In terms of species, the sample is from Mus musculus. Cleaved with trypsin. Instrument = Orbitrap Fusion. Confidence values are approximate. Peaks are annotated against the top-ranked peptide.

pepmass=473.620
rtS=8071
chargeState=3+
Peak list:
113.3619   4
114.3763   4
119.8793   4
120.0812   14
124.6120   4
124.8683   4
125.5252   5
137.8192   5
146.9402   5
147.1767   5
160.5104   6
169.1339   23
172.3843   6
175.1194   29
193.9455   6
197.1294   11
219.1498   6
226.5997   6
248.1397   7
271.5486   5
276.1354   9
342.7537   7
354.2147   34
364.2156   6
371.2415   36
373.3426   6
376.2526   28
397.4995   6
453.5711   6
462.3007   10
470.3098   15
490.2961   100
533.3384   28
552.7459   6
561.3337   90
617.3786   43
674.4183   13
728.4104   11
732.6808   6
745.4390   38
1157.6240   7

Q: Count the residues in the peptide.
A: It contains 10 residues.

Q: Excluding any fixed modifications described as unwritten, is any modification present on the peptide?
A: Yes. The peptide carries the following: a TMTpro tag on the N-terminus.

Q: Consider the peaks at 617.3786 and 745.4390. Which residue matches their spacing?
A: A gap of 128.0604 fits glutamine (Q), residue mass 128.0586.

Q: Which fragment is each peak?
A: 175.1194 y1 +R; 371.2415 y3 +PV; 470.3098 y4 +V; 617.3786 y5 +F; 745.4390 y6 +Q; 376.2526 b1 +[+304.2071]-A; 490.2961 b2 +N; 561.3337 b3 +A; 674.4183 b4 +I; 354.2147 y3-NH3; 728.4104 y6-NH3; 462.3007 a2; 533.3384 a3; 169.1339 internal VP-CO; 197.1294 internal VP; 248.1397 internal QF-CO; 276.1354 internal QF; 120.0812 immonium F

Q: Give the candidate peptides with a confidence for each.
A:
#1 [+304.2071]-ANAIQFVPVR (prob. 0.99)